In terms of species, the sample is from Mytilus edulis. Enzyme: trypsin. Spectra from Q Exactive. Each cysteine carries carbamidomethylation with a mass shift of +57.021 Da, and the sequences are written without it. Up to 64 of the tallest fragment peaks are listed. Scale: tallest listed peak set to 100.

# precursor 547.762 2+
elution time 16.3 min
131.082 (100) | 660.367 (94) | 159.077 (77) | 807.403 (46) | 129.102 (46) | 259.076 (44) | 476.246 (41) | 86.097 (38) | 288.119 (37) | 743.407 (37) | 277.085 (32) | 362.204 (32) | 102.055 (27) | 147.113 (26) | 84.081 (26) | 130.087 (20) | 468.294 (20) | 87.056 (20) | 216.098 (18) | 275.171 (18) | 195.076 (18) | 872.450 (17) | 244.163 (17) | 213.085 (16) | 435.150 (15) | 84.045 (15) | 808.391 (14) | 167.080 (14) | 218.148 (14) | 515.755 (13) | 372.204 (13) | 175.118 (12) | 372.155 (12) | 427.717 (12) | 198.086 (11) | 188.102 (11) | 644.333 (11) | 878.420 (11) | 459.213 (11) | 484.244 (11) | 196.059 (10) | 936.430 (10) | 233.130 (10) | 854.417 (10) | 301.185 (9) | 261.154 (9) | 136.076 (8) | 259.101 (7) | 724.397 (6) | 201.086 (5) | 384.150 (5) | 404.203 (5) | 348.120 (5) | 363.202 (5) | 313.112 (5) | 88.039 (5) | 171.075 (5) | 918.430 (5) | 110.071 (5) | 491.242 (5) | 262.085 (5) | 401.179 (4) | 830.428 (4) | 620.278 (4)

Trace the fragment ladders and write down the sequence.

Converting the precursor at m/z 547.762 (2+) to neutral mass gives 1093.509 Da.

In the y series, reading runs from the C-terminus and begins at water plus a proton (19.018):
y1 147.113: +128.095 = K
y2 218.148: +71.035 = A
y3 275.171: +57.023 = G
y4 362.204: +87.033 = S
y5 476.246: +114.042 = N
y7 660.367: +184.121 = a gap that may be A + L/I (this step gives no order)
y8 807.403: +147.036 = M(+15.99)
From the last y ion to the intact peptide (MH+): 287.11 = a gap that may be T + W (this step gives no order)

b series, N-terminal residue first, counted from a proton (1.007):
b2 159.077: +158.070 = a gap that may be A + S, or G + T (this step gives no order)
b3 288.119: +129.042 = E
b4 435.150: +147.031 = M(+15.99)

Partial sequence: [158.070 Da]EM(ox)[184.121 Da]NSGAK.

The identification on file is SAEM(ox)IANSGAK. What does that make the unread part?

158.070 = SA (calculated 158.069)
184.121 = IA (calculated 184.121)
Total: 1093.507 Da calculated, 1093.509 Da from the precursor.

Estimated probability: 99%
Annotation:
  147.113 y1
  218.148 y2
  275.171 y3
  362.204 y4
  476.246 y5
  660.367 y7
  807.403 y8
  404.203 y8++
  159.077 b2
  288.119 b3
  435.150 b4
  129.102 y1-H2O
  130.087 y1-NH3
  459.213 y5-NH3
  743.407 y8-CH4SO
  372.204 y8-CH4SO++
  872.450 y9-CH4SO
  918.430 y9-H2O
  131.082 a2
  198.086 internal-SGA-H2O
  201.086 internal-AE
  216.098 internal-SGA
  259.076 internal-EM(ox)-H2O
  277.085 internal-EM(ox)
  348.120 internal-AEM(ox)
  84.045 immonium E-H2O
  84.081 immonium K-NH3
  86.097 immonium L/I
  87.056 immonium N
  102.055 immonium E